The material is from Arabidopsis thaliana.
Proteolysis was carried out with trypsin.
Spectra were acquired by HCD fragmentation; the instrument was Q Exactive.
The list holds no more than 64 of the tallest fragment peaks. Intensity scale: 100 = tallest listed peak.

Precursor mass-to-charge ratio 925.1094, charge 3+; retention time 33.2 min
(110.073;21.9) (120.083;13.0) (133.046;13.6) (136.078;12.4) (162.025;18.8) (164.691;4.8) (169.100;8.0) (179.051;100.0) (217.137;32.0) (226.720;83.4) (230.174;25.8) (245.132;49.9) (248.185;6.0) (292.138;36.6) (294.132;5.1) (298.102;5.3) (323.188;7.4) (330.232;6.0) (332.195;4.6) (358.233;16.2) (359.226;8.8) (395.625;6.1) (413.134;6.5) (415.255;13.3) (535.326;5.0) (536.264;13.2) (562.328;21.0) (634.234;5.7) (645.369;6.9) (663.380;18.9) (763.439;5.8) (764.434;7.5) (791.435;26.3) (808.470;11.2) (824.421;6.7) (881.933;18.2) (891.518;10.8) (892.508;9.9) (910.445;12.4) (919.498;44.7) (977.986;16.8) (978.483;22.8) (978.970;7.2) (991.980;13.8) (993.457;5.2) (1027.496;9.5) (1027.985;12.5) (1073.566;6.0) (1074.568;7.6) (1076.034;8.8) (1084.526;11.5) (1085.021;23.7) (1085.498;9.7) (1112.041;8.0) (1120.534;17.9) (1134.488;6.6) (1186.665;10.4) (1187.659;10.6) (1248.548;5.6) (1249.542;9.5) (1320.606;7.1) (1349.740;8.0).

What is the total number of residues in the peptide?
22 residues in total.

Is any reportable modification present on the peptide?
Yes. Reportable: a TMT 6/10/11-plex tag on the N-terminus, carbamidomethylation on C11 and carbamidomethylation on C22.

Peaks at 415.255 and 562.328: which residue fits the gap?
The gap is 147.073, which matches phenylalanine (F), residue mass 147.068.

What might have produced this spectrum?
(tmt)-QGFTQQPGLYC(cam)HDGYANAPFIC(cam) (firm)

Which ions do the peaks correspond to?
179.051 (y1) | 292.138 (y2) | 536.264 (y4) | 358.233 (b1) | 415.255 (b2) | 562.328 (b3) | 663.380 (b4) | 791.435 (b5) | 919.498 (b6) | 1073.566 (b8) | 1186.665 (b9) | 1349.740 (b10) | 645.369 (b4-H2O) | 330.232 (a1) | 763.439 (a5) | 413.134 (C(cam)HD internal) | 110.073 (H immonium) | 120.083 (F immonium) | 133.046 (C(cam) immonium) | 136.078 (Y immonium) | 230.174 (tag ion) | 1074.568 (b8 13C) | 1187.659 (b9 13C)